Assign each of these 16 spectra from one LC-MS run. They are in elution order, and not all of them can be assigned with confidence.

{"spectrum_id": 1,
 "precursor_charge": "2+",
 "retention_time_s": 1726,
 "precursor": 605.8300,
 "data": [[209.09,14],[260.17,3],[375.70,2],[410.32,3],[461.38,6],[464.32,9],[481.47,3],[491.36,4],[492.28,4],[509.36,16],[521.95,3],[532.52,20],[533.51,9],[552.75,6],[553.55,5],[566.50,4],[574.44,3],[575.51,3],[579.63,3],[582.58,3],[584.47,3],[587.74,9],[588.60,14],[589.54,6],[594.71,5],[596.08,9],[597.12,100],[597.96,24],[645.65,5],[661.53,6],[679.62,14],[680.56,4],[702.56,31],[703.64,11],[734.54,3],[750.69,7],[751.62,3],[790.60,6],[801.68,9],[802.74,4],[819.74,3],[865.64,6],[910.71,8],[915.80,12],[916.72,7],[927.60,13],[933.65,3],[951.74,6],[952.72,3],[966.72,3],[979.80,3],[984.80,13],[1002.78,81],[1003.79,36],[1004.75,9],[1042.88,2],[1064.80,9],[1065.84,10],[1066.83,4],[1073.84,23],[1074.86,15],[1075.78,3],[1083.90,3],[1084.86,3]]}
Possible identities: {"HASNVGIASNIK": "99%"}
Share of listed intensity explained: 72%
Peak identities: {"b2": 209.09, "b4": 410.32, "y4": 461.38, "a5": 481.47, "b5-H2O": 491.36, "b5": 509.36, "y5": 532.52, "y5 isotope": 533.51, "b6": 566.50, "prec-H2O(2+)": 597.12, "y6": 645.65, "b7-H2O": 661.53, "b7": 679.62, "b7 isotope": 680.56, "y7": 702.56, "y7 isotope": 703.64, "b8": 750.69, "b8 isotope": 751.62, "y8": 801.68, "y8 isotope": 802.74, "b9-H2O": 819.74, "y9": 915.80, "y9 isotope": 916.72, "b10-H2O": 933.65, "b10": 951.74, "b10 isotope": 952.72, "y10-H2O": 984.80, "y10": 1002.78, "y10 isotope": 1003.79, "b11": 1064.80, "y11": 1073.84, "y11 isotope": 1074.86}

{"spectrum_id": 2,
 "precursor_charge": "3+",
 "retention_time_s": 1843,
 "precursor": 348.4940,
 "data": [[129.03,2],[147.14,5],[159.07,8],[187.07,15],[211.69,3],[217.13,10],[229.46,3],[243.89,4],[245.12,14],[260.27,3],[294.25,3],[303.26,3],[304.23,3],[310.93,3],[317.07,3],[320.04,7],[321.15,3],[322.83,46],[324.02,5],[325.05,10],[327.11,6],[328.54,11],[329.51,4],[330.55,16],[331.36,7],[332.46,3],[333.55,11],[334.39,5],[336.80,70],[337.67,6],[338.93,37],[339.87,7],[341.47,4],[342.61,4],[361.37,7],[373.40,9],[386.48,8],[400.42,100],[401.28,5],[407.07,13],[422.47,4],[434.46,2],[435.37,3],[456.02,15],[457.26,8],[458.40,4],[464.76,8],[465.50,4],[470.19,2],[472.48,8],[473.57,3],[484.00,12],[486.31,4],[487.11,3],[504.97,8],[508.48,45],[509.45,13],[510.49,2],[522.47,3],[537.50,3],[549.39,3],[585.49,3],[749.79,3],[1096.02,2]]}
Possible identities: {"DEDFDKFK": "99%"}
Share of listed intensity explained: 23%
Peak identities: {"y1": 147.14, "a2": 217.13, "b2": 245.12, "y2": 294.25, "y6(2+)": 400.42, "y3": 422.47, "y7(2+)": 464.76, "y4": 537.50}

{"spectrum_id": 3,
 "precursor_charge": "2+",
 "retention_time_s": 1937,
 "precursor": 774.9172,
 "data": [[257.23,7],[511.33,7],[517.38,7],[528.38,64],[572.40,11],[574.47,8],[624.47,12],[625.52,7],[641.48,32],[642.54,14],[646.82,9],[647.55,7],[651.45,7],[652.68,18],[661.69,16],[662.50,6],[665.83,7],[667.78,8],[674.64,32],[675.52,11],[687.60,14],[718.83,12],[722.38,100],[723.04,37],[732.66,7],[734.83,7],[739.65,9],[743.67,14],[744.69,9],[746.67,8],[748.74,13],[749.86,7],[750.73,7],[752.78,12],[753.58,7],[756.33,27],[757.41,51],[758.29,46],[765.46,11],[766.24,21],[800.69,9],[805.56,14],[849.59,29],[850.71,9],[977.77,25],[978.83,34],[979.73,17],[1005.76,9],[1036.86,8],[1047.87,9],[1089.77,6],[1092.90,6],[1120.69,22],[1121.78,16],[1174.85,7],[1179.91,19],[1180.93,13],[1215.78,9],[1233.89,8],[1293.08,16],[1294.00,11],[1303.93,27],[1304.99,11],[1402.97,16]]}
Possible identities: {"(+57.02)-AQLSDKPTYIEVK": "65%"}
Peak identities: {"b2": 257.23, "b5": 572.40, "y5": 651.45, "b11(2+)": 652.68, "y6": 752.78, "y6 isotope": 753.58, "prec-H2O(2+)": 766.24, "y7": 849.59, "y7 isotope": 850.71, "y8": 977.77, "y9": 1092.90, "b10": 1174.85, "y10": 1179.91, "y10 isotope": 1180.93, "y11": 1293.08, "y11 isotope": 1294.00, "b11": 1303.93, "b11 isotope": 1304.99, "b12": 1402.97}

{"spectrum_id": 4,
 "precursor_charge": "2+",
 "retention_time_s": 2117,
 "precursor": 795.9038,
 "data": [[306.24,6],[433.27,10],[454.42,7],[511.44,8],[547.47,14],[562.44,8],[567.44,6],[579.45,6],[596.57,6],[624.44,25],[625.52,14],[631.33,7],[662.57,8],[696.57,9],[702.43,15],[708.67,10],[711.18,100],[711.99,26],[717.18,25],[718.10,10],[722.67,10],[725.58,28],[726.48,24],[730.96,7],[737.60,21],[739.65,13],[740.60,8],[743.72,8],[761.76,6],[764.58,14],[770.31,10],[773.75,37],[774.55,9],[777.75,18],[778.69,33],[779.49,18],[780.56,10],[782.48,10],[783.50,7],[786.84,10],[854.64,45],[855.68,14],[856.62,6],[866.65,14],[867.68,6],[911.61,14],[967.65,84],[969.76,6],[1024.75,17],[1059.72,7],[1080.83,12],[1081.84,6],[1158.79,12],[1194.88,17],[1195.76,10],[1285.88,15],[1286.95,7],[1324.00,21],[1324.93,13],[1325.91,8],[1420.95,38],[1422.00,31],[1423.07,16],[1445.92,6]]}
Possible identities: {"(+57.02)-IPENLIEYEGQTK": "90%"}
Share of listed intensity explained: 47%
Peak identities: {"b4": 511.44, "y5": 562.44, "a5": 596.57, "b5": 624.44, "y11(2+)": 662.57, "y12(2+)": 711.18, "y6": 725.58, "b6": 737.60, "y7": 854.64, "y7 isotope": 855.68, "b7": 866.65, "b7 isotope": 867.68, "y8": 967.65, "y9": 1080.83, "y9 isotope": 1081.84, "b9": 1158.79, "y10": 1194.88, "y10 isotope": 1195.76, "y12": 1420.95, "y12 isotope": 1422.00}

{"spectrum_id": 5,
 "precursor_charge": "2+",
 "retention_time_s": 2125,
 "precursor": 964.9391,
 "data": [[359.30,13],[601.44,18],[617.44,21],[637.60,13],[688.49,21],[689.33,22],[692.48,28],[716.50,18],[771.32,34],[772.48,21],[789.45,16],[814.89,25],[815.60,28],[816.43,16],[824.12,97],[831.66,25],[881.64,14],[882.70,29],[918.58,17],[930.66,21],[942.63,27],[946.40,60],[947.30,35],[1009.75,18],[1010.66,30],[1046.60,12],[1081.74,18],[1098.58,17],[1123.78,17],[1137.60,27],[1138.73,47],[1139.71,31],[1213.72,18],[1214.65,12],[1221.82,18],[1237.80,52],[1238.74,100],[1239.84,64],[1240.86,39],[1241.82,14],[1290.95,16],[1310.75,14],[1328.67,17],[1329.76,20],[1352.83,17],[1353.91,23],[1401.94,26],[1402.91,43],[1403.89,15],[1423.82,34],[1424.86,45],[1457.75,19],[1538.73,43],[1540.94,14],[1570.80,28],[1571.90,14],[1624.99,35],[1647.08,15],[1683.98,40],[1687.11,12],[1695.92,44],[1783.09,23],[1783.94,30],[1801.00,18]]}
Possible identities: {"KN(+0.98)FDADNYEDDEILVK": "80%", "KNFDADN(+0.98)YEDDEILVK": "5%"}
Too few site-determining ions to place the modification firmly.
Peak identities for the leading candidate: {"y3": 359.30, "y5": 601.44, "b6": 692.48, "y6": 716.50, "b7-NH3": 789.45, "y7": 831.66, "y8-H2O": 942.63, "b9": 1098.58, "y9": 1123.78, "b10": 1213.72, "b10 isotope": 1214.65, "y10": 1237.80, "b11": 1328.67, "y11": 1352.83, "y12": 1423.82, "b12": 1457.75, "y13": 1538.73, "b13": 1570.80, "b13 isotope": 1571.90, "b14": 1683.98, "y15-NH3": 1783.94, "y15": 1801.00}

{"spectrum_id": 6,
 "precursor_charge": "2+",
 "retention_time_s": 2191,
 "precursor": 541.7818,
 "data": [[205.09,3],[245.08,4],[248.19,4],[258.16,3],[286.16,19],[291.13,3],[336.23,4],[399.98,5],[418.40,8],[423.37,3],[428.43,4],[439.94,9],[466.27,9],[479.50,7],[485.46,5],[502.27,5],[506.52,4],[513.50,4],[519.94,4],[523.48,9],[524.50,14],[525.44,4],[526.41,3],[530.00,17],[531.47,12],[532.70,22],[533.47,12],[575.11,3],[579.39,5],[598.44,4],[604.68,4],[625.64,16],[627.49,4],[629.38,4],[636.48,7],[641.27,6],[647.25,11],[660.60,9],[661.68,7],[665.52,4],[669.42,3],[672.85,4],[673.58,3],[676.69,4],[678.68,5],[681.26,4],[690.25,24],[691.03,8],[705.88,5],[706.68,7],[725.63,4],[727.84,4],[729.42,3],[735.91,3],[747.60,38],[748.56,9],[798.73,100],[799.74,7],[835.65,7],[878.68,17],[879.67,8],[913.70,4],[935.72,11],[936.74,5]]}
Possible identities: {"FGMSELGITK": "99%"}
Share of listed intensity explained: 25%
Peak identities: {"b3": 336.23, "y4": 418.40, "b4": 423.37, "y8(2+)": 439.94, "y5-H2O": 513.50, "y5": 531.47, "y6": 660.60, "b6": 665.52, "y7": 747.60, "y7 isotope": 748.56, "b8": 835.65, "y8": 878.68, "y8 isotope": 879.67, "y9": 935.72}

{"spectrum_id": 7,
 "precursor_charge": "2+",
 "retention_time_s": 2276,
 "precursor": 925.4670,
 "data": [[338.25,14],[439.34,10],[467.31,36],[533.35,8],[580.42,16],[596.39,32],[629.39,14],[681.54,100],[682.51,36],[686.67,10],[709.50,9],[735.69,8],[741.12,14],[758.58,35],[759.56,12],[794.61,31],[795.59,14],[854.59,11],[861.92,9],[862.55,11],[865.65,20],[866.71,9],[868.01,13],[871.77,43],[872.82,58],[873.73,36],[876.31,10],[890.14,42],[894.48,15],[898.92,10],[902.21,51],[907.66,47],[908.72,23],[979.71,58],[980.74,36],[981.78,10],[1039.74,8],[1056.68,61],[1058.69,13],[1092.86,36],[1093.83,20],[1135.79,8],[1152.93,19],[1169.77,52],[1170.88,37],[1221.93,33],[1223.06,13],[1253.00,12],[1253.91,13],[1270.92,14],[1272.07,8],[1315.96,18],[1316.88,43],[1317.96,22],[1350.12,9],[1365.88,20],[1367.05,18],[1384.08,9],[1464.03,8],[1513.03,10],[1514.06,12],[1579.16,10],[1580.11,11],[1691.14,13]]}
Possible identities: {"(+57.02)-LTDNQEINAITLEYR": "60%", "LTD(+57.02)NQEINAITLEYR": "5%"}
Too few site-determining ions to place the modification firmly.
Peak identities for the leading candidate: {"y2": 338.25, "y3": 467.31, "y4": 580.42, "b5": 629.39, "y5": 681.54, "y5 isotope": 682.51, "b6": 758.58, "b6 isotope": 759.56, "y6": 794.61, "y6 isotope": 795.59, "b7-NH3": 854.59, "y7": 865.65, "y7 isotope": 866.71, "y8": 979.71, "y8 isotope": 980.74, "b9-NH3": 1039.74, "b9": 1056.68, "y9": 1092.86, "y9 isotope": 1093.83, "b10": 1169.77, "b10 isotope": 1170.88, "y10": 1221.93, "y10 isotope": 1223.06, "b11": 1270.92, "b11 isotope": 1272.07, "b12-H2O": 1365.88, "b12-H2O isotope": 1367.05, "y12": 1464.03, "b13": 1513.03, "b13 isotope": 1514.06}

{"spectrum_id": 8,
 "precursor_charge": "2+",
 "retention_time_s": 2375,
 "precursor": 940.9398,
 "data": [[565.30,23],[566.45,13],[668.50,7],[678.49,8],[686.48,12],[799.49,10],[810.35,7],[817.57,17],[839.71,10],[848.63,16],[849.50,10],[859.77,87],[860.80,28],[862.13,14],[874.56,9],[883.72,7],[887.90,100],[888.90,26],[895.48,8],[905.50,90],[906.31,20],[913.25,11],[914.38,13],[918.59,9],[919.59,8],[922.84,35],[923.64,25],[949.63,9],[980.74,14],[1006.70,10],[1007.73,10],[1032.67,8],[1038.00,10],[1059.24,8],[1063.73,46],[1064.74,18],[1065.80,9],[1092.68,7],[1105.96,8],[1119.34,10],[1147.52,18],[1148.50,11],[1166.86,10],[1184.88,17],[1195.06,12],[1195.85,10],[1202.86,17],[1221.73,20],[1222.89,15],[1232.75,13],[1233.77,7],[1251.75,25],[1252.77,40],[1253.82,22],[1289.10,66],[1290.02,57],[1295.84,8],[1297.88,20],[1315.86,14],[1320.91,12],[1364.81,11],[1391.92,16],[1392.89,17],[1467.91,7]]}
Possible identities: {"SALDELGMGGTGLLSC(+57.02)N(+0.98)GK": "85%"}
Share of listed intensity explained: 17%
Peak identities: {"b7-H2O": 668.50, "b7": 686.48, "b8-H2O": 799.49, "b8": 817.57, "y17(2+)": 862.13, "b9": 874.56, "y10": 1007.73, "b11": 1032.67, "b13-H2O": 1184.88, "b13": 1202.86, "y13": 1252.77, "y13 isotope": 1253.82, "b14-H2O": 1297.88, "b14": 1315.86}

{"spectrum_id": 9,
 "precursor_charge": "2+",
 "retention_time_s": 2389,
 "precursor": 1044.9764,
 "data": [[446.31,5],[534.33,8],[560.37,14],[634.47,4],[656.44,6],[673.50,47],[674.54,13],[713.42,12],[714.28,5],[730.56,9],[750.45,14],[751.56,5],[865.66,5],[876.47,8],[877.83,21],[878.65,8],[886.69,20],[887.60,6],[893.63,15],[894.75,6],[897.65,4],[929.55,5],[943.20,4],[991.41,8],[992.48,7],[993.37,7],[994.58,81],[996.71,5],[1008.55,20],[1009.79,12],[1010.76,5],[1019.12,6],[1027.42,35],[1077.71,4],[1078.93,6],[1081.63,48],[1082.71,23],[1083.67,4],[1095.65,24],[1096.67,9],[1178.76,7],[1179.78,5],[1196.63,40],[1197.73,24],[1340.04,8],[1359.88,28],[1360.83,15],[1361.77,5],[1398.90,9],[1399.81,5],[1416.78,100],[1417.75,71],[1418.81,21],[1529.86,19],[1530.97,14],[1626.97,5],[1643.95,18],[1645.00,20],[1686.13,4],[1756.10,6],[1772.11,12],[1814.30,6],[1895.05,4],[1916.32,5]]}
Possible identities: {"(+57.02)-FLQNLGYDSPFSEEETR": "80%"}
Peak identities: {"b3": 446.31, "y4": 534.33, "b4": 560.37, "b5-NH3": 656.44, "b5": 673.50, "b5 isotope": 674.54, "b6-NH3": 713.42, "b6-NH3 isotope": 714.28, "b6": 730.56, "y6": 750.45, "y6 isotope": 751.56, "a7": 865.66, "b7-NH3": 876.47, "y15(2+)": 886.69, "b7": 893.63, "b7 isotope": 894.75, "y7": 897.65, "y16(2+)": 943.20, "y8": 994.58, "b8": 1008.55, "b9-H2O": 1077.71, "y9": 1081.63, "y9 isotope": 1082.71, "b9": 1095.65, "b9 isotope": 1096.67, "y10-H2O": 1178.76, "y10-H2O isotope": 1179.78, "y10": 1196.63, "y10 isotope": 1197.73, "y11": 1359.88, "y11 isotope": 1360.83, "y12": 1416.78, "y12 isotope": 1417.75, "y13": 1529.86, "y13 isotope": 1530.97, "y14-NH3": 1626.97, "y14": 1643.95, "y14 isotope": 1645.00, "y15": 1772.11}

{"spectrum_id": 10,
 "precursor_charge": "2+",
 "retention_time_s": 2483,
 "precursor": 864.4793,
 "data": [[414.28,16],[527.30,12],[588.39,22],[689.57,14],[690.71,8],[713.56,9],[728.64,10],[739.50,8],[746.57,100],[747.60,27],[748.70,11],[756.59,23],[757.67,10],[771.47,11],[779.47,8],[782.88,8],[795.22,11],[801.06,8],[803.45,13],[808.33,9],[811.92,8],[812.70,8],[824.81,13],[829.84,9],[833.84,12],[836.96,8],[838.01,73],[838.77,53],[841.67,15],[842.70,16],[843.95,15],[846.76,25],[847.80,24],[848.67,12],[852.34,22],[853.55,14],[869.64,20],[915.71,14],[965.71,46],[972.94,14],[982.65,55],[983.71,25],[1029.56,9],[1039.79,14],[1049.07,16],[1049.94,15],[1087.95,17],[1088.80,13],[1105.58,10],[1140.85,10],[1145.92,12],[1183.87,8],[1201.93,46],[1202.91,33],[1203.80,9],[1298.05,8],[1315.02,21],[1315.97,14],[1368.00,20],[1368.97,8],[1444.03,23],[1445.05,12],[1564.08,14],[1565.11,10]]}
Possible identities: {"(+57.02)-LNEINDLLGTNLTIK": "75%"}
Peak identities: {"b3": 414.28, "b4": 527.30, "y5": 588.39, "y6": 689.57, "a6 or y7-H2O": 728.64, "b6-NH3": 739.50, "y7": 746.57, "y7 isotope": 747.60, "b6": 756.59, "b6 isotope": 757.67, "y14(2+)": 779.47, "y8-H2O or a7": 841.67, "y8-NH3": 842.70, "b7": 869.64, "b8-NH3": 965.71, "y9": 972.94, "b8": 982.65, "b8 isotope": 983.71, "b9": 1039.79, "y10": 1087.95, "y10 isotope": 1088.80, "b10": 1140.85, "y11-H2O": 1183.87, "y11": 1201.93, "y11 isotope": 1202.91, "y12-NH3": 1298.05, "y12": 1315.02, "y12 isotope": 1315.97, "b12": 1368.00, "b12 isotope": 1368.97, "y13": 1444.03, "y13 isotope": 1445.05, "b14-H2O": 1564.08, "b14-H2O isotope": 1565.11}

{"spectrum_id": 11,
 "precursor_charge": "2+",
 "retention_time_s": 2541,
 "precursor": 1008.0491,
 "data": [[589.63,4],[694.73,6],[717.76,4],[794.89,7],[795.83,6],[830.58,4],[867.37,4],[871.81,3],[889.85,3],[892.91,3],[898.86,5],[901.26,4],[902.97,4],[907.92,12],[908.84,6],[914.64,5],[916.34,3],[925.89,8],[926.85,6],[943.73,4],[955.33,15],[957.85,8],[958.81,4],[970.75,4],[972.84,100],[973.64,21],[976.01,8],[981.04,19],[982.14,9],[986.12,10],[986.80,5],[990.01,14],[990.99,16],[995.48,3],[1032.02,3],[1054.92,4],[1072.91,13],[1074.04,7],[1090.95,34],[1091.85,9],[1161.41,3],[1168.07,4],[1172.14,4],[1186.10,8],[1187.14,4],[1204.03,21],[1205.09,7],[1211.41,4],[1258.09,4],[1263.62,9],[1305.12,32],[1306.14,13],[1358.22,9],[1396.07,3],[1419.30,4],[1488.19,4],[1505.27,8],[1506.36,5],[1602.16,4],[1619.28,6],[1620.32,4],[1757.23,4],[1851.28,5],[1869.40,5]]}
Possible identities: {"GILLNSLTLNEEQ(+0.98)TDLLK": "40%", "GILLNSLTLN(+0.98)EEQTDLLK": "20%"}
Too few site-determining ions to place the modification firmly.
Peak identities for the leading candidate: {"y5": 589.63, "b7-NH3": 694.73, "b8-H2O": 794.89, "b9-H2O": 907.92, "b9": 925.89, "y9-H2O": 1072.91, "y9-H2O isotope": 1074.04, "y9": 1090.95, "y9 isotope": 1091.85, "y10-H2O": 1186.10, "y10-H2O isotope": 1187.14, "y10": 1204.03, "y10 isotope": 1205.09, "y11": 1305.12, "y11 isotope": 1306.14, "y13-NH3": 1488.19, "y13": 1505.27, "y13 isotope": 1506.36, "y14-NH3": 1602.16, "y14": 1619.28, "y14 isotope": 1620.32, "b17-H2O": 1851.28, "b17": 1869.40}

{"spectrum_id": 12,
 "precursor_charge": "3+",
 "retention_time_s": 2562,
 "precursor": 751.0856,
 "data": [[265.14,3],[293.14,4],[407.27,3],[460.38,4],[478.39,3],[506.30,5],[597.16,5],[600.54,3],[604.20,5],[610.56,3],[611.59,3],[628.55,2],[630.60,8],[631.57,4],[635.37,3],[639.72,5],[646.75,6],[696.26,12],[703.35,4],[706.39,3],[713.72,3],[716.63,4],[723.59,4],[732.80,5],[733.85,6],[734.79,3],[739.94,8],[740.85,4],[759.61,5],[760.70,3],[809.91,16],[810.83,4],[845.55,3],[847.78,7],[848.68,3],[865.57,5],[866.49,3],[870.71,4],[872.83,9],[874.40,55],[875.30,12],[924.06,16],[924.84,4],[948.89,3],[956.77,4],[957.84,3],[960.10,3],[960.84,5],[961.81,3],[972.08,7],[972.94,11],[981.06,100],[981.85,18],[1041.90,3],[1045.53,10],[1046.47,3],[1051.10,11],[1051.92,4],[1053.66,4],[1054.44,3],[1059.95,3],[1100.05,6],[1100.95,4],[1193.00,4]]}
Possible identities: unassigned

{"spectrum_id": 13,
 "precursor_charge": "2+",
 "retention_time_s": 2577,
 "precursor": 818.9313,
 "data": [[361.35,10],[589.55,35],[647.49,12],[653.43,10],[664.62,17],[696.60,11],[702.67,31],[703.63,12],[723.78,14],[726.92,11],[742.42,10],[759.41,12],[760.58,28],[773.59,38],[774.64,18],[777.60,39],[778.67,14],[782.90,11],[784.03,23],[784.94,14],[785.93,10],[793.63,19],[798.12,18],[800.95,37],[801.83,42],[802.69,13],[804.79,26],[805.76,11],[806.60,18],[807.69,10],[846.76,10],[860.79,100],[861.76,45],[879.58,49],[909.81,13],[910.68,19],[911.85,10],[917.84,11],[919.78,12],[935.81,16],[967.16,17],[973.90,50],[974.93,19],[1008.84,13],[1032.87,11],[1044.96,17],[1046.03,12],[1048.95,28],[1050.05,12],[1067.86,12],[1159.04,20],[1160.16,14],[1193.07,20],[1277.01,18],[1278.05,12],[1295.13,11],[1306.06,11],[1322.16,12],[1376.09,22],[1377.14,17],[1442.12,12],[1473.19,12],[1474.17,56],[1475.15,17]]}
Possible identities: {"DSIYNAISALDIVSR": "99%"}
Share of listed intensity explained: 53%
Peak identities: {"y3": 361.35, "y5": 589.55, "b6-NH3": 647.49, "b6": 664.62, "y6": 702.67, "y6 isotope": 703.63, "b7-NH3": 760.58, "y7": 773.59, "y7 isotope": 774.64, "b7": 777.60, "b7 isotope": 778.67, "b8-H2O": 846.76, "y8": 860.79, "y8 isotope": 861.76, "b9-H2O": 917.84, "b9": 935.81, "y9": 973.90, "y9 isotope": 974.93, "y10": 1044.96, "y10 isotope": 1046.03, "b10": 1048.95, "b10 isotope": 1050.05, "y11": 1159.04, "y11 isotope": 1160.16, "b12": 1277.01, "b12 isotope": 1278.05, "y12": 1322.16, "b13": 1376.09, "b13 isotope": 1377.14}

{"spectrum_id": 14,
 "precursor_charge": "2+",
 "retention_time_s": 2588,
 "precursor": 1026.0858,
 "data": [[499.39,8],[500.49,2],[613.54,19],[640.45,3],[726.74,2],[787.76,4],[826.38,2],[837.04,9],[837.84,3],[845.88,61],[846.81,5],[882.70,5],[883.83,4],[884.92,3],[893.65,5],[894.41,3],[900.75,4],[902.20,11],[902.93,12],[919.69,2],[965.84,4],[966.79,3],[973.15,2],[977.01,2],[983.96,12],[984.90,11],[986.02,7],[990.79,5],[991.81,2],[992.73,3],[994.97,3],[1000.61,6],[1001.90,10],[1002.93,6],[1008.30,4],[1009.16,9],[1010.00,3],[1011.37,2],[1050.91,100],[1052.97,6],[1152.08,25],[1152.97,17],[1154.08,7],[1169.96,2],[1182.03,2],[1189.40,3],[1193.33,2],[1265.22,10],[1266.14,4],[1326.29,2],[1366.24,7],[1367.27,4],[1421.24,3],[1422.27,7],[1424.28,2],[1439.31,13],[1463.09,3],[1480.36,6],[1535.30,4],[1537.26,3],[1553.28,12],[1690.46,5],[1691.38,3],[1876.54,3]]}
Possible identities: {"TFLPLNTLTPNLINPVQR": "99%"}
Share of listed intensity explained: 69%
Peak identities: {"y4": 499.39, "y4 isotope": 500.49, "y5": 613.54, "y6": 726.74, "b7": 787.76, "y15(2+)": 845.88, "b8": 900.75, "y16(2+)": 902.20, "b9-H2O": 983.96, "b9": 1001.90, "b9 isotope": 1002.93, "y9": 1050.91, "y10": 1152.08, "y10 isotope": 1152.97, "y11": 1265.22, "y11 isotope": 1266.14, "y12": 1366.24, "y12 isotope": 1367.27, "b13-H2O": 1421.24, "b13-NH3": 1422.27, "b13": 1439.31, "y13-NH3": 1463.09, "b14-H2O": 1535.30, "b14": 1553.28, "y15": 1690.46, "y15 isotope": 1691.38}

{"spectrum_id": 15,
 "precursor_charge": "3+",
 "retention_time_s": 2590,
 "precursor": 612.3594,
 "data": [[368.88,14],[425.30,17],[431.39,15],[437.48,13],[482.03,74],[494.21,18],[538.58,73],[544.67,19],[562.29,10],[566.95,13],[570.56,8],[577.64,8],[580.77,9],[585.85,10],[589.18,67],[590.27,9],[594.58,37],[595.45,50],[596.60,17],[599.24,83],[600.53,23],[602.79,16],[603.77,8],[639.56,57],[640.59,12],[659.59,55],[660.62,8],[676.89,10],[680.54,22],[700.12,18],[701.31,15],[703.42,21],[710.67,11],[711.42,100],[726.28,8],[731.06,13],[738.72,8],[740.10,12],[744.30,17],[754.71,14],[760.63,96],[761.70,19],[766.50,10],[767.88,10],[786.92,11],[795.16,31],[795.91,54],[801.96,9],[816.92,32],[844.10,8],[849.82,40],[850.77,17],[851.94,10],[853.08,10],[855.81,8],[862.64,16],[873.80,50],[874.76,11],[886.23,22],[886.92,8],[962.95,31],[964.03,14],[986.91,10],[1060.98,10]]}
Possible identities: unidentified

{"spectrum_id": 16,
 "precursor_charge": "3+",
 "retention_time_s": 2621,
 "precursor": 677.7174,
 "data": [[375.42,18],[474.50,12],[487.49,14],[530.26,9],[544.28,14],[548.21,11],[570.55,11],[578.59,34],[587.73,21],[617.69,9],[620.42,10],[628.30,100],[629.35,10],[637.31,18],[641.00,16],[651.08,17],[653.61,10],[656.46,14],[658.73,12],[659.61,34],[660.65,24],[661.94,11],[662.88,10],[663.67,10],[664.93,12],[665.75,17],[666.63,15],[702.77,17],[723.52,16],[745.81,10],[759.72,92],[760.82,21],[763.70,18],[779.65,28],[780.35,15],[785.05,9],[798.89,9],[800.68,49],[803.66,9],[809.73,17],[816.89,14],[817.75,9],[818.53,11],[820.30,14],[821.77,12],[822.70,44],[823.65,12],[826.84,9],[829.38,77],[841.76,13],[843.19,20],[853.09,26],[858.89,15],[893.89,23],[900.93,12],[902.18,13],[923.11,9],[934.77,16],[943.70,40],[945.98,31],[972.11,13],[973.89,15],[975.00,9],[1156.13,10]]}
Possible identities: {"(+57.02)-KVDIPSYLLSVGDLVEVK": "35%", "KVD(+57.02)IPSYLLSVGDLVEVK": "10%", "K(+57.02)VDIPSYLLSVGDLVEVK": "5%"}
Too few site-determining ions to place the modification firmly.
Peak identities for the leading candidate: {"y3": 375.42, "y4": 474.50, "y10(2+)": 530.26, "b9(2+)": 544.28, "b10-H2O(2+)": 578.59, "y5 or b10(2+)": 587.73, "b11-H2O(2+)": 628.30, "b11(2+)": 637.31, "b12(2+)": 665.75, "y6": 702.77, "y7": 759.72, "y7 isotope": 760.82, "b14(2+)": 779.65, "y15(2+)": 816.89, "b15(2+)": 829.38, "y8-NH3": 841.76, "y8": 858.89, "b16(2+)": 893.89, "y9": 945.98, "b8": 973.89, "b8 isotope": 975.00}

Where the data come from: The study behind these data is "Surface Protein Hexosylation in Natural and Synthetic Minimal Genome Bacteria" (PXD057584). The study covers Mycoplasmoides genitalium G37 and Mycoplasma mycoides subsp. capri str. GM12. The study tests whether the surface protein hexosylation system, which uses hexoses cleaved from exogenous oligosaccharides, is conserved in minimal-genome mycoplasmas, including the synthetic minimal bacterium JCVI-Syn3A. Membrane-enriched proteins were digested and analysed by LC-MS/MS to find hexosylated peptides and sites. Stationary-phase cells grown in SP4 with maltose, PBS-washed, osmotically lysed, membranes pelleted at 36,000 x g; Rapigest, reduction/alkylation, trypsin/Lys-C digest, C18 cleanup; nanoLC C18 on Orbitrap Velos Pro, top-18 CID DDA. Experimental condition: strain: JCVI-Syn3A; material: membrane-enriched cell fraction; genotype: synthetic minimal genome; medium: SP4 medium with 3 mg/mL maltose; time: stationary phase; extract: trypsin/Lys-C digest, C18 cleanup. The digest was prepared with trypsin. The mass spectrometer was LTQ Orbitrap Velos Pro. Fragments were measured at unit resolution, so match them within 0.5 m/z.